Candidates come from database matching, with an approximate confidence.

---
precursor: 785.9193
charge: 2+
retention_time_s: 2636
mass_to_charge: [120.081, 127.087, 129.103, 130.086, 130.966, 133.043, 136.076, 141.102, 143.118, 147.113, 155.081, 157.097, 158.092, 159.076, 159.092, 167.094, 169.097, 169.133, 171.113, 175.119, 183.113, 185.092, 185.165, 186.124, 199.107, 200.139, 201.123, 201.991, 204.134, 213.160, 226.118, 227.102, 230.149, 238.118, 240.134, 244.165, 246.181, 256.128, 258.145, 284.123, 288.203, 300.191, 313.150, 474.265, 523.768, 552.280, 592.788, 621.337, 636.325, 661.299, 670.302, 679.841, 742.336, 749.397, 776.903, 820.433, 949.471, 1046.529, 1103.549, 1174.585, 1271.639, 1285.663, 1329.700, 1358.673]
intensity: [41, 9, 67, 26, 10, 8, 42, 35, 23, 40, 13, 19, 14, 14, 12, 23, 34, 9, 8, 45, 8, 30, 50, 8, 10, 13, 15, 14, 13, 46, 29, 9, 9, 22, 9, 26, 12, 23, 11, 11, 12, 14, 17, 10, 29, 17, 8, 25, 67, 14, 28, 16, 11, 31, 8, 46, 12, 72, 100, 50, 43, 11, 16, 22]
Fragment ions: 175.12 [y1 +R], 288.20 [y2 +L], 474.27 [y3 +E(cam)], 621.34 [y4 +F], 749.40 [y5 +Q], 820.43 [y6 +A], 949.47 [y7 +E], 1046.53 [y8 +P], 523.77 [y8++], 1103.55 [y9 +G], 552.28 [y9++], 1174.59 [y10 +A], 1271.64 [y11 +P], 636.33 [y11++], 1358.67 [y12 +S], 679.84 [y12++], 213.16 [b2 +VL], 300.19 [b3 +S], 158.09 [y1-NH3], 185.17 [a2], 776.90 [parent-H2O++], 127.09 [GP-CO internal], 141.10 [PA-CO internal], 155.08 [GP internal], 157.10 [SP-CO internal], 169.10 [PA internal], 183.11 [LS-H2O internal], 185.09 [SP internal], 199.11 [PE-CO internal], 201.12 [LS internal], 226.12 [PAG internal], 227.10 [PE internal], 238.12 [SPA-H2O internal], 256.13 [SPA internal], 284.12 [GPE internal], 313.15 [SPAG internal], 120.08 [Imm-F]
Proposed peptides:
1) VLSPAGPEAQFE(cam)LR	90%
Modified residues: carbamidomethylation on E12
Chemical formula: C70H111N19O22
Monoisotopic mass: 1569.8151 Da
Observed mass: 1569.824 Da

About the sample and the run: enzyme=trypsin. Peptides were fragmented with HCD and the spectra were recorded on Q Exactive HF.